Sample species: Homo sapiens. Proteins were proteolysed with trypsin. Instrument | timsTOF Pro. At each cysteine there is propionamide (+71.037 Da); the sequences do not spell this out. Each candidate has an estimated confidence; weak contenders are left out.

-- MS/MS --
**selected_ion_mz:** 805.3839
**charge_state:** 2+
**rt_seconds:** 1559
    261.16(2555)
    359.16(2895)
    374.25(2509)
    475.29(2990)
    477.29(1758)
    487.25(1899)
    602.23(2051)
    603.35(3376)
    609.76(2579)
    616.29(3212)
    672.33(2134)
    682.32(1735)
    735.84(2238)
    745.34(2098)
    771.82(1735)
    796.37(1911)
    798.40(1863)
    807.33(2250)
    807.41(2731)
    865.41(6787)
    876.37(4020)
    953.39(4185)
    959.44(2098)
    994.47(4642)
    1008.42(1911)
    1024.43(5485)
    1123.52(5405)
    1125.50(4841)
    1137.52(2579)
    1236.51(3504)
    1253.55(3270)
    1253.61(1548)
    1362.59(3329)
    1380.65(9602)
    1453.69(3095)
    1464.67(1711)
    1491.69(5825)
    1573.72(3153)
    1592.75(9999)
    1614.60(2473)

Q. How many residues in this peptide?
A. 13 amino acid residues.

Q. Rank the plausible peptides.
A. TQEKEEMMQTLNK, 99%

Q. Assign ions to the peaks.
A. 359.16: b3 | 374.25: y3 | 475.29: y4 | 487.25: b4 | 603.35: y5 | 609.76: b10-H2O++ | 616.29: b5 | 682.32: y11-NH3++ | 745.34: b6 | 796.37: parent-H2O++ | 865.41: y7 | 876.37: b7 | 994.47: y8 | 1123.52: y9 | 1236.51: b10 | 1380.65: y11 | 1491.69: y12-NH3

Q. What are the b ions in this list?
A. b3, b4, b5, b6, b7 and b10.

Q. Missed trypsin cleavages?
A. No cut occurred after K4, so the count is 1.

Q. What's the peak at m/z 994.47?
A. The annotation at m/z 994.47 is y8, which stands for the last 8 residues (EMMQTLNK), charge 1+.